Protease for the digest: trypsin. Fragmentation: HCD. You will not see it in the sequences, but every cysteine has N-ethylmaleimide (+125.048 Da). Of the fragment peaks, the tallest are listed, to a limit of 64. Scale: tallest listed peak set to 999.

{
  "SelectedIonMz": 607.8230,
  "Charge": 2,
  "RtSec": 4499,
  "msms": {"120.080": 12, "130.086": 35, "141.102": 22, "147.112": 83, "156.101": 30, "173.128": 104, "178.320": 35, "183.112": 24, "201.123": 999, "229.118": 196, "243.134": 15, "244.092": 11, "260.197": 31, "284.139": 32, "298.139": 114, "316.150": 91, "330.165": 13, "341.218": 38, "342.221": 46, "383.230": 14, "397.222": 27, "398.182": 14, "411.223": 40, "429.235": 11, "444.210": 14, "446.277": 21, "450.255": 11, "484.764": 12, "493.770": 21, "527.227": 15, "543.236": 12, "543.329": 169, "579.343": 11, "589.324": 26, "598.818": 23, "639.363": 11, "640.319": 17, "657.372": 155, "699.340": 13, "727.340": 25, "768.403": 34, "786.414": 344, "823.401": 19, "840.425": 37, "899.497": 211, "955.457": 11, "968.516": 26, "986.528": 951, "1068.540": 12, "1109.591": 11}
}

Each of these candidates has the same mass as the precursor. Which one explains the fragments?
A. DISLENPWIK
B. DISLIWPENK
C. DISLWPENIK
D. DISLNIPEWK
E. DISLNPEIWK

DISLENPWIK, option A. Matched b and y ions: 15 for A, 10 for B, 12 for C, 10 for D and 12 for E.

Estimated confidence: secure
Marked peaks: 147.112 is y1+, 260.197 is y2+, 446.277 is y3+, 543.329 is y4+, 657.372 is y5+, 786.414 is y6+, 899.497 is y7+, 450.255 is y7++, 986.528 is y8+, 493.770 is y8++, 229.118 is b2+, 316.150 is b3+, 429.235 is b4+, 955.457 is b8+, 1068.540 is b9+, 130.086 is y1-NH3+, 768.403 is y6-H2O+, 968.516 is y8-H2O+, 484.764 is y8-H2O++, 298.139 is b3-H2O+, 411.223 is b4-H2O+, 201.123 is a2+, 598.818 is precursor-H2O++, 243.134 is int LE, 244.092 is int EN, 284.139 is int PW, 330.165 is int SLE, 397.222 is int PWI, 398.182 is int NPW, 444.210 is int SLEN, 527.227 is int ENPW